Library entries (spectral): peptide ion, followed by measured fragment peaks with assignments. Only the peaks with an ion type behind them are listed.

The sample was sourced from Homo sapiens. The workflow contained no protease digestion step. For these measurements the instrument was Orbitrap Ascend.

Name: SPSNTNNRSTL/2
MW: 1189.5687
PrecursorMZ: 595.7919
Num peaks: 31
132.102 1 y1
157.097 18 a2
185.092 9 b2
202.082 2 SN internal
233.150 3 y2
254.113 3 b3-H2O
272.124 4 b3
368.157 2 b4-H2O
386.167 3 b4
469.207 2 b5-H2O
476.283 3 y4
487.216 2 b5
590.326 7 y5
704.369 18 y6
787.407 1 y7-H2O
788.391 1 y7-NH3
805.417 23 y7
853.390 2 b8-H2O
871.402 7 b8
901.450 3 y8-H2O
902.434 5 y8-NH3
919.460 27 y8
930.438 1 a9
958.434 6 b9
988.480 16 y9-H2O
989.468 10 y9-NH3
1006.493 58 y9
1041.470 8 b10-H2O
1059.482 13 b10
1103.540 43 y10
1190.576 100 precursor
Probability: 0.99